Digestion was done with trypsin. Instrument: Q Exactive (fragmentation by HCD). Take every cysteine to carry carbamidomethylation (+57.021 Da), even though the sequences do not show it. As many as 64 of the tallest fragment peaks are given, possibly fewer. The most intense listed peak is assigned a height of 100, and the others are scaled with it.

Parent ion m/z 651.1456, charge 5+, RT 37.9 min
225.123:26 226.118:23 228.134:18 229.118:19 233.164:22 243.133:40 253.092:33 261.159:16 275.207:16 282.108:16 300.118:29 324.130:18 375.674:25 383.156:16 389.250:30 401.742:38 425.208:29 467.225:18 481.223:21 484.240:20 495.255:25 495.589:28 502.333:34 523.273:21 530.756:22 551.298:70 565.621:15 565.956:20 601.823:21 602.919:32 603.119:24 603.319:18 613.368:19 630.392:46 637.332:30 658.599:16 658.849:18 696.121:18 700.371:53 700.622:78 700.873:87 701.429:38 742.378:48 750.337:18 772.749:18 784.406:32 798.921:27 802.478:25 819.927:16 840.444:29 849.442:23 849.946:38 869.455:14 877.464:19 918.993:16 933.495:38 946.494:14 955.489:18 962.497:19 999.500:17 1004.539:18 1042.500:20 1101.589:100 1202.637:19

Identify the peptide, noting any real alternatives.
ELPNPASIDHEVIVVAHDLTPSDTAQLNKK (very strong)

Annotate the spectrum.
m/z 225.123: b2-H2O
m/z 228.134: int LN
m/z 229.118: int ID
m/z 243.133: b2
m/z 253.092: int DH
m/z 275.207: y2
m/z 282.108: int PSD-H2O
m/z 300.118: int PSD
m/z 324.130: int AHD
m/z 389.250: y3
m/z 401.742: y7^2
m/z 467.225: int HDLT
m/z 484.240: int PASID
m/z 502.333: y4
m/z 523.273: y14^3
m/z 551.298: y10^2
m/z 601.823: y11^2
m/z 613.368: y5-NH3
m/z 630.392: y5
m/z 701.429: y6
m/z 784.406: y14^2
m/z 798.921: b15-NH3^2
m/z 802.478: y7
m/z 819.927: y15^2
m/z 869.455: y16^2
m/z 877.464: y24^3
m/z 918.993: y17^2
m/z 933.495: y26^3
m/z 1004.539: y9
m/z 1101.589: y10
m/z 1202.637: y11

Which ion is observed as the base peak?
m/z 1101.589 represents y10, namely the last 10 residues (PSDTAQLNKK), charge 1+.

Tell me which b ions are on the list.
b2.